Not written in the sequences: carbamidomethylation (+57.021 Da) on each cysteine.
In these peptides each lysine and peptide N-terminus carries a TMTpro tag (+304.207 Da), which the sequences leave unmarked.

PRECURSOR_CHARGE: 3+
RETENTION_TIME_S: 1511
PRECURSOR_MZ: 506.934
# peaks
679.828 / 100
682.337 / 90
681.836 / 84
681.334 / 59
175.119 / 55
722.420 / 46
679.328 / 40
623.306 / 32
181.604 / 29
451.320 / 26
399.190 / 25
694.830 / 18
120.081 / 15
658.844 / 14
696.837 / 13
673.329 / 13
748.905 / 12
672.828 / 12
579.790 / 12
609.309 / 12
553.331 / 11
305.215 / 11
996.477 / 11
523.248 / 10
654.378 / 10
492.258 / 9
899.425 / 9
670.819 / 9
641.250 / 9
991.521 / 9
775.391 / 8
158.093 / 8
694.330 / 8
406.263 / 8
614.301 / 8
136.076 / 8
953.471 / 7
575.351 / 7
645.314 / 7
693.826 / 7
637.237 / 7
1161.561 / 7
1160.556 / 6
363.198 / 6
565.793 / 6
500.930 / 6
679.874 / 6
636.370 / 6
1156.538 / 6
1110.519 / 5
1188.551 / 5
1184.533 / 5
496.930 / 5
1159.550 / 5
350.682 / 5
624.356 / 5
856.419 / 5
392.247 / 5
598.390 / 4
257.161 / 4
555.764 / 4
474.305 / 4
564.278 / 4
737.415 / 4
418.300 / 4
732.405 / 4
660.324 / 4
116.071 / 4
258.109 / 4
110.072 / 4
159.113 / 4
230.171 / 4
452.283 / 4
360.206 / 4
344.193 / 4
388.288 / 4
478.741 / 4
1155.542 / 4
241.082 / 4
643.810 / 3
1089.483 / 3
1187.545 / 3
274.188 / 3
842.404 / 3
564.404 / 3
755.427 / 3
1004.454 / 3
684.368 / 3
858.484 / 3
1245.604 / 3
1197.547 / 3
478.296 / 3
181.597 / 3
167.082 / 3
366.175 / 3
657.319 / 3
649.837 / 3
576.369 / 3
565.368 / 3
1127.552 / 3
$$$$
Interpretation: not identified
Observed mass: 1517.780 Da

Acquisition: Organism(s): Mus musculus. Conditions of this sample: multiplex: pooled TMTpro-16plex channels of mixed experimental conditions. Proteolysis: trypsin. Peptides were fragmented with HCD and the spectra were recorded on Orbitrap Eclipse.